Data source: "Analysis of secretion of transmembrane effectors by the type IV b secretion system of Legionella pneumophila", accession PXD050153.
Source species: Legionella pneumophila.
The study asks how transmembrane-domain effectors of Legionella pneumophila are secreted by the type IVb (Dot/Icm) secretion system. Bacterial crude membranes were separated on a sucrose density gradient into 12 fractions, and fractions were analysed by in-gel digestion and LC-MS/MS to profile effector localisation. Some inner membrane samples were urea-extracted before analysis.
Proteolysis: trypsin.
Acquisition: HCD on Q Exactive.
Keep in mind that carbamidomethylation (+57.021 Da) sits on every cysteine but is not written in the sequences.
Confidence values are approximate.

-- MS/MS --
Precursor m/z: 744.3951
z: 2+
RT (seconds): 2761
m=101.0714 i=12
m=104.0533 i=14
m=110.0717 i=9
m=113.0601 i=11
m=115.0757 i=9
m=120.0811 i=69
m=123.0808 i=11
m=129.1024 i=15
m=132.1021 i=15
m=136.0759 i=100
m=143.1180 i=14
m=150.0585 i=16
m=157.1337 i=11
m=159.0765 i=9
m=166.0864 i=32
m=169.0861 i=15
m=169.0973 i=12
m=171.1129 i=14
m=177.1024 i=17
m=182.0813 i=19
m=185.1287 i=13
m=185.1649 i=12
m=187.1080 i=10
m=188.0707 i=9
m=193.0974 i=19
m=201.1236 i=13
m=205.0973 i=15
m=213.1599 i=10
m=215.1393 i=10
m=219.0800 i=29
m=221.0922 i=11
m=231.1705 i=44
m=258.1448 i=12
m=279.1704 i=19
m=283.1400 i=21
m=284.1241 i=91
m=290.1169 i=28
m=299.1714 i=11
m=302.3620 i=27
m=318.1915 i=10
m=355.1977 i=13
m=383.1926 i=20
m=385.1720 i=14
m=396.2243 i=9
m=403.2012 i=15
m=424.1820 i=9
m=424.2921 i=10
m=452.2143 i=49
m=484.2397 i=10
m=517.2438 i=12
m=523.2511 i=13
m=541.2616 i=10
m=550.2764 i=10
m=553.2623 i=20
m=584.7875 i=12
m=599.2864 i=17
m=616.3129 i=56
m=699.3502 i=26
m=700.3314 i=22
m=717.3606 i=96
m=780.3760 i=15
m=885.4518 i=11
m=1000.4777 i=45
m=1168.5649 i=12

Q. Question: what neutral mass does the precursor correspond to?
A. That works out to 1486.776 Da: (m/z − 1.00728) × 2.

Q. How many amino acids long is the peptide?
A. The peptide has 15 residues.

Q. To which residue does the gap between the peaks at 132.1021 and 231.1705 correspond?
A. Spacing 99.0684 -> valine (V), residue mass 99.0684.

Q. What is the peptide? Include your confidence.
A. M(+15.99)AALNVTPADVSAVL (0.99)

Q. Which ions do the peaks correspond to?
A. 104.0533 -> immonium M | 132.1021 -> y1 | 213.1599 -> y2-H2O | 219.0800 -> b2 | 231.1705 -> y2 | 258.1448 -> internal VSA | 284.1241 -> internal PAD | 290.1169 -> b3 | 299.1714 -> internal ALN | 383.1926 -> internal PADV | 385.1720 -> internal TPAD | 403.2012 -> b4 | 517.2438 -> b5 | 541.2616 -> internal PADVSA | 599.2864 -> b6-NH3 | 616.3129 -> b6 | 699.3502 -> b7-H2O | 700.3314 -> b7-NH3 | 717.3606 -> b7 | 885.4518 -> b9 | 1000.4777 -> b10 | 1168.5649 -> b12-H2O

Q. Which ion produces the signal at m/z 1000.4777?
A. The annotation at m/z 1000.4777 is b10, which stands for the first 10 residues (MAALNVTPAD), charge 1+.